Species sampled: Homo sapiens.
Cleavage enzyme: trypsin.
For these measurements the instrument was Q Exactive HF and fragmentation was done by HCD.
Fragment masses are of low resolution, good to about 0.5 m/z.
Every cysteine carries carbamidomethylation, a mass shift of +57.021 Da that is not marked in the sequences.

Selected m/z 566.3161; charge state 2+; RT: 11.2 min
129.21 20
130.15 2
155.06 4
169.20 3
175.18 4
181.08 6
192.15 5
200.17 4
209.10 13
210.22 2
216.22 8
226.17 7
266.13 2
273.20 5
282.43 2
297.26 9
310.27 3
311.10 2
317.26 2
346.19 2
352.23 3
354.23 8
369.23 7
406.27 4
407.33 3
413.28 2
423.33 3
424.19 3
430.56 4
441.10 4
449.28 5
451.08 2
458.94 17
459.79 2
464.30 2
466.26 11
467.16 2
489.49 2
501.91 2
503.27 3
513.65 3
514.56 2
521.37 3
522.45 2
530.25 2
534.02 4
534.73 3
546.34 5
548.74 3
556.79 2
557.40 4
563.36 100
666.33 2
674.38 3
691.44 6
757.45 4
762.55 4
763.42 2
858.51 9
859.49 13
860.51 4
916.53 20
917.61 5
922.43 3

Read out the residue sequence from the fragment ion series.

The uncharged mass of the precursor at m/z 566.3161 (2+) is 1130.618 Da.

Series: y; read from: C-terminus; start: water plus a proton (19.018):
y1 175.18: +156.16 = R
y3 369.23: +194.05 = a gap (could be G + H, or P + P, in either order)
y4 466.26: +97.03 = P
y5 563.36: +97.10 = P
y6 691.44: +128.08 = K/Q
y7 762.55: +71.11 = A
y8 859.49: +96.94 = P
y9 916.53: +57.04 = G
Remainder from the last y ion to MH+: 215.09 = a gap (could be K/Q + S, or N + T, in either order)

In the b series, reading runs from the N-terminus and begins at a proton (1.007):
b2 216.22: +215.21 = a gap (could be K/Q + S, or N + T, in either order)
b3 273.20: +56.98 = G
b(n) 666.33: +393.13 = residues not identified by this step
b(n) 763.42: +97.09 = P
b(n) 860.51: +97.09 = P
From the last b ion to the whole peptide (MH+, less water): 253.10 = a gap (could be P + R, in either order)

Across the two ladders, b 860.51 to the complement of y 175.18: 96.94 = P

Sequence with mass gaps: [gap 215.21]GPA(K/Q)PPPPR.

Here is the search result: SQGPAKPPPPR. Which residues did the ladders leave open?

The gap of 215.21 is SQ, calculated 215.091.
Peptide mass: 1130.620 Da (calculated).

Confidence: 0.99
Ions assigned: 563.36 -> y5 | 916.53 -> y9 | 458.94 -> y9 2+ | 859.49 -> y8 | 466.26 -> y4 | 216.22 -> b2 | 369.23 -> y3 | 691.44 -> y6 | 546.34 -> y5-NH3 | 273.20 -> b3 | 917.61 -> y9 13C | 449.28 -> y4-NH3 | 762.55 -> y7 | 860.51 -> b9 | 175.18 -> y1 | 674.38 -> y6-NH3 | 424.19 -> b5-NH3 | 666.33 -> b7 | 467.16 -> y4 13C | 763.42 -> b8